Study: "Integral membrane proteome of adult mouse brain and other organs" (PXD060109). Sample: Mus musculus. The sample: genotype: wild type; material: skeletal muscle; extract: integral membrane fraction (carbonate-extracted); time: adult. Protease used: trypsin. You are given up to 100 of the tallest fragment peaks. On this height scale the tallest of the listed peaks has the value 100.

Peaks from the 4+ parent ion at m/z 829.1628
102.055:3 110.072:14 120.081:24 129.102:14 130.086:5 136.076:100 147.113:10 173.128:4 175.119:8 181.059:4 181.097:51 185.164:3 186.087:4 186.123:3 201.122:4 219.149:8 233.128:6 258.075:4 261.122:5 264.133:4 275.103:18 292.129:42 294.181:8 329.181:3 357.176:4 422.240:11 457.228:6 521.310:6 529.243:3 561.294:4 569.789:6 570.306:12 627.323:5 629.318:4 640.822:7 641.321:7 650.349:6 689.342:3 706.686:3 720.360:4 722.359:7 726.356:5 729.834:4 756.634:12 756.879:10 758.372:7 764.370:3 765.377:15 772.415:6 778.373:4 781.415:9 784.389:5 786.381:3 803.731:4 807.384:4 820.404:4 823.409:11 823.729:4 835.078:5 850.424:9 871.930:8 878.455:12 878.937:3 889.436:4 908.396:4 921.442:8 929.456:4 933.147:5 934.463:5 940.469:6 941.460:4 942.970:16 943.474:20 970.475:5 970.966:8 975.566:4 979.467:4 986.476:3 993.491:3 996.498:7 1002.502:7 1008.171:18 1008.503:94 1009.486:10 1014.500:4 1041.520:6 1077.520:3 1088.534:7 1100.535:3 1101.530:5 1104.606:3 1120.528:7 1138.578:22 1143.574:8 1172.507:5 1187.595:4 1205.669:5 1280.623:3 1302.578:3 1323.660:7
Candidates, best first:
#1 YQPEGGRDAISIFHYAK(+57.02)GQPYIDEVGAFK (confidence 0.35)
Neutral mass: 3312.622 Da
Assignments:
  136.076 imm(Y)
  292.129 b2
  120.081 imm(F)
  1138.578 y10
  1008.171 y27+++
  275.103 b2-NH3
  765.377 y7
  129.102 y1-H2O
  110.072 imm(H)
  878.455 y8
  422.240 y4
  147.113 y1
  850.424 b22+++
  294.181 y2
  871.930 y15++
  1088.534 b19++
  1323.660 y12
  758.372 b20+++
  457.228 internal IDEV
  521.310 y5
  650.349 y6
  233.128 internal PY-CO
  569.789 y10++
  1041.520 y9
  940.469 y16++
  627.323 y16+++
  130.086 y1-NH3
  261.122 internal PY
  201.122 internal IS
  186.087 internal GQ
  264.133 a2
  357.176 internal EVGA
  173.128 internal IS-CO
  786.381 b14++
  102.055 imm(E)